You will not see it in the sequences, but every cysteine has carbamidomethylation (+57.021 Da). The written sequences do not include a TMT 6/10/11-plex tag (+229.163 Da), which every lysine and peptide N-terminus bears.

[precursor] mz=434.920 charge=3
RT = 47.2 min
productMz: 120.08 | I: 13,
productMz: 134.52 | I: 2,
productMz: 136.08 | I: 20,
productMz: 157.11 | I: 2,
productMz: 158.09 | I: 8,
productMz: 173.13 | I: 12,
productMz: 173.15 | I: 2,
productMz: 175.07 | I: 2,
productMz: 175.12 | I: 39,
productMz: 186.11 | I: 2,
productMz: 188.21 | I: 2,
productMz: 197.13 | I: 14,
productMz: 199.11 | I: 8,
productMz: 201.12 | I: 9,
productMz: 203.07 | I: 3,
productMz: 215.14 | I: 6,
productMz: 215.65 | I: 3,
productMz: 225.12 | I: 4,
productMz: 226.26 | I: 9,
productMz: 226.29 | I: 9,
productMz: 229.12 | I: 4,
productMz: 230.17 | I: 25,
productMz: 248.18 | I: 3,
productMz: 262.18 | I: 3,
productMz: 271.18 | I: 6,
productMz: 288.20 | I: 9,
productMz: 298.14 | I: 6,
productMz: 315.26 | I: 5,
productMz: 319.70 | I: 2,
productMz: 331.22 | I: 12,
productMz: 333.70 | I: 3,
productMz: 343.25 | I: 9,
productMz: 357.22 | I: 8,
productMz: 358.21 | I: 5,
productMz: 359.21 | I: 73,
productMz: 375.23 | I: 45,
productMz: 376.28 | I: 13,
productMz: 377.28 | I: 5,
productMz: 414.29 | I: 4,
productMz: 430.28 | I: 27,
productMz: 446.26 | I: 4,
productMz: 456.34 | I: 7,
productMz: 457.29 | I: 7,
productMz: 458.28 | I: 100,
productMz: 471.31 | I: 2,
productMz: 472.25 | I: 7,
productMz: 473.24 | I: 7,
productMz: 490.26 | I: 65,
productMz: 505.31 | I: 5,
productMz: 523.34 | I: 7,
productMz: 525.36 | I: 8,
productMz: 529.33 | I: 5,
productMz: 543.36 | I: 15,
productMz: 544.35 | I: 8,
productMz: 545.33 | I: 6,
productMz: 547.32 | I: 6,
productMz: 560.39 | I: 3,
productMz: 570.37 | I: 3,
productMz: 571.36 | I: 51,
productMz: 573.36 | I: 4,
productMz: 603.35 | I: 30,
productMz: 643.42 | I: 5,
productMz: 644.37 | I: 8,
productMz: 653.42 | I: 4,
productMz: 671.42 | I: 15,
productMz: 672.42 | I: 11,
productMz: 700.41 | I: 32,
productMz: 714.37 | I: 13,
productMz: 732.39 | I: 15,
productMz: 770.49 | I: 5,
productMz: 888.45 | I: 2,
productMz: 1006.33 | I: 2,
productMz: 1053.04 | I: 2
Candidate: EVLELDSIR (99%)
PTMs: only the fixed ones
Calculated mass: 1301.7394 Da
Share of listed intensity explained: 67%
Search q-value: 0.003
Assignments: 175.12 y1; 288.20 y2; 375.23 y3; 490.26 y4; 603.35 y5; 732.39 y6; 359.21 b1; 458.28 b2; 571.36 b3; 700.41 b4; 157.11 y1-H2O; 158.09 y1-NH3; 271.18 y2-NH3; 357.22 y3-H2O; 472.25 y4-H2O; 714.37 y6-H2O; 331.22 a1; 430.28 a2; 173.13 int(SI-CO); 175.07 int(DS-CO); 201.12 int(SI); 203.07 int(DS); 229.12 int(LD); 230.17 intact tag

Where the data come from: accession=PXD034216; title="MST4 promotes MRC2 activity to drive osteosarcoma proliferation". The origin of the sample is Homo sapiens. Protease: trypsin. MS2 spectra: HCD, acquired on Orbitrap Fusion.